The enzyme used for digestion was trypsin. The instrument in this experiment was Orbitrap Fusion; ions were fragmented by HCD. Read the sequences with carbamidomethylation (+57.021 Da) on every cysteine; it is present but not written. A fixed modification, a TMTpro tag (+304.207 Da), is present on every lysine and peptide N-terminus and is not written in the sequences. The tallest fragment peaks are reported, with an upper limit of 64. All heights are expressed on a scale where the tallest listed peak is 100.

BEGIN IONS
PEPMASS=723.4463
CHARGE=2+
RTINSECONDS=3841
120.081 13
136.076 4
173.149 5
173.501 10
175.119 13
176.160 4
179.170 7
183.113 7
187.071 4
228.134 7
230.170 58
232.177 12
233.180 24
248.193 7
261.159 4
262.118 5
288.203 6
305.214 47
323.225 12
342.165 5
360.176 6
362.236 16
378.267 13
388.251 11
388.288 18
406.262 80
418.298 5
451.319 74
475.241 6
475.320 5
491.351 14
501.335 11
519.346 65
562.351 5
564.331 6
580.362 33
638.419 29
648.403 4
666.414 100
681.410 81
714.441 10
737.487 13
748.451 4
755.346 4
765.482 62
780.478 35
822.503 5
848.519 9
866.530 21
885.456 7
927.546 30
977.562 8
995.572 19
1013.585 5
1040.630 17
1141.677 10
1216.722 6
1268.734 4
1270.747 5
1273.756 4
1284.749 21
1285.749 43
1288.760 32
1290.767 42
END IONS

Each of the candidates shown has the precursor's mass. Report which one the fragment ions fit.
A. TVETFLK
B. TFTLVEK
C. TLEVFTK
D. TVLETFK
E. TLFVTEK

E, which is TLFVTEK. Compare the matched b and y ions: 4 for A, 6 for B, 6 for C, 5 for D and 12 for E.

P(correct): 0.99
Annotation: y1 +K 451.319; y2 +E 580.362; y3 +T 681.410; y4 +V 780.478; y5 +F 927.546; y6 +L 1040.630; b1 +T 406.262; b2 +L 519.346; b3 +F 666.414; b4 +V 765.482; b5 +T 866.530; b6 +E 995.572; y2-H2O 562.351; b2-H2O 501.335; b3-H2O 648.403; b5-H2O 848.519; b6-H2O 977.562; a1 378.267; a2 491.351; a3 638.419; a4 737.487; p-H2O^2 714.441; int. LF 261.159; imm(F) 120.081; tag ion 305.214